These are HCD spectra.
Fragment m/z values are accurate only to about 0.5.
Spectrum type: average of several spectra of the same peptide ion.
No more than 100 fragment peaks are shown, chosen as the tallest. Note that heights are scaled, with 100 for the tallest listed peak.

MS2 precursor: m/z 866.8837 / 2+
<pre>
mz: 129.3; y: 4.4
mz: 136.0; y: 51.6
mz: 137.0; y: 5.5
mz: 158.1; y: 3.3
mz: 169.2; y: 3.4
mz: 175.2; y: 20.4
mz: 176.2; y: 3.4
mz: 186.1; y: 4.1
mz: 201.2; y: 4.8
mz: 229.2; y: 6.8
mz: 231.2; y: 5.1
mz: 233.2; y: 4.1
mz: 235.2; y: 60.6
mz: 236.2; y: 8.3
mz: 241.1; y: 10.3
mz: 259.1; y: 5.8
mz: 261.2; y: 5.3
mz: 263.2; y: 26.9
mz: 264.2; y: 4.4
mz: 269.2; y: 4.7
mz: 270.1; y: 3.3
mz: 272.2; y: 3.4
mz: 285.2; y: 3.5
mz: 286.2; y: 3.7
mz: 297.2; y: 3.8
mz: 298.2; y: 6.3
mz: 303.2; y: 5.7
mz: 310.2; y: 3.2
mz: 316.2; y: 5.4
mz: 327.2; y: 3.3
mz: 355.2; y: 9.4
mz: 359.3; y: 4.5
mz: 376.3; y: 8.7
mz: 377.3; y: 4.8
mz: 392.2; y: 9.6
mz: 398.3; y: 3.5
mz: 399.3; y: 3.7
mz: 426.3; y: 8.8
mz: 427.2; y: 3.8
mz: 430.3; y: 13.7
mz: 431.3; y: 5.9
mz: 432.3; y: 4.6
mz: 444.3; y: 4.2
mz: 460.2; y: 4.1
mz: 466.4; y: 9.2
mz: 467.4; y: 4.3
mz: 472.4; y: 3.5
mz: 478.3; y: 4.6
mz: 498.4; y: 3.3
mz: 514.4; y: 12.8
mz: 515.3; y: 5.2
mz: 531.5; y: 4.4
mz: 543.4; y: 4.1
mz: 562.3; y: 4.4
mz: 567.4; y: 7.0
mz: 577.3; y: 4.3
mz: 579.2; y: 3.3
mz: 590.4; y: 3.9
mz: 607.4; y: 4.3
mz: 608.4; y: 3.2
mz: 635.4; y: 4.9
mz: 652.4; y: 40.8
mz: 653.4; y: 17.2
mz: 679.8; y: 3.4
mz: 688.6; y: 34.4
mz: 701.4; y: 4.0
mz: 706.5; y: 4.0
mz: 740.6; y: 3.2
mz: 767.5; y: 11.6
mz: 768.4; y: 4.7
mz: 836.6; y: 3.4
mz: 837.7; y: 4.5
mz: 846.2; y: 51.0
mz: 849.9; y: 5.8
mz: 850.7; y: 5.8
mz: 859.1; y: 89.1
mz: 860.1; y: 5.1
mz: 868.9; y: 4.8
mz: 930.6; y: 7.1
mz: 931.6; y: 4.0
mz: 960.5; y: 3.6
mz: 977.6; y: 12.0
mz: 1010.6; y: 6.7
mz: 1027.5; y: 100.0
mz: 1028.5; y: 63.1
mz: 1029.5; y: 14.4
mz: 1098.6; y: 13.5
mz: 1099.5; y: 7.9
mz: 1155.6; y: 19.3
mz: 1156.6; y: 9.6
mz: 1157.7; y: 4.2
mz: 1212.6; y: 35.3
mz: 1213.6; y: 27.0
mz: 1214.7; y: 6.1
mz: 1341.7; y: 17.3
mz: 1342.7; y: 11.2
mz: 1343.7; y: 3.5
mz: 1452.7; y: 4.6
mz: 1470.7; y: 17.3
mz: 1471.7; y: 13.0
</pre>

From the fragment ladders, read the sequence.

With a charge of 2+, the precursor at m/z 866.8837 amounts to 1731.753 Da as a neutral molecule.

With water plus a proton (19.018) as the starting point, the y ladder from the C-terminus reads:
y1 175.2: +156.2 = R
y2 303.2: +128.0 = K/Q
y3 466.4: +163.2 = Y
y4 652.4: +186.0 = W
y5 767.5: +115.1 = D
y6 930.6: +163.1 = Y
y7 1027.5: +96.9 = P
y8 1098.6: +71.1 = A
y9 1155.6: +57.0 = G
y10 1212.6: +57.0 = G
y11 1341.7: +129.1 = E
y12 1470.7: +129.0 = E
End of the y ladder to MH+: 262.1 = possibly D + F, or D + M(+15.99), or M + M, or V + Y

b series from the N-terminal end, starting value H+ (1.007):
b2 263.2: +262.2 = possibly D + F, or D + M(+15.99), or M + M, or V + Y
b3 392.2: +129.0 = E
b 706.5: +314.3 = possibly K/Q + W

Reading, N- to C-terminus: <gap 262.2>EEGGAPYDWY(K/Q)R (unresolved stretches are given as masses).

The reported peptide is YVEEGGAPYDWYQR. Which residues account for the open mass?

The gap of 262.2 is YV, calculated 262.132.
Its calculated mass is 1731.753 Da, and the precursor gives 1731.753.

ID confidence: secure
Annotated peaks:
158.1: y1-NH3
175.2: y1
235.2: a2
263.2: b2
285.2: y2-H2O
286.2: y2-NH3
303.2: y2
392.2: b3
466.4: y3
514.4: y7 2+
607.4: a6
652.4: y4
653.4: y4 iso1
706.5: b7
767.5: y5
768.4: y5 iso1
930.6: y6
931.6: y6 iso1
1010.6: y7-NH3
1027.5: y7
1028.5: y7 iso1
1098.6: y8
1099.5: y8 iso1
1155.6: y9
1156.6: y9 iso1
1212.6: y10
1213.6: y10 iso1
1341.7: y11
1342.7: y11 iso1
1452.7: y12-H2O
1470.7: y12
1471.7: y12 iso1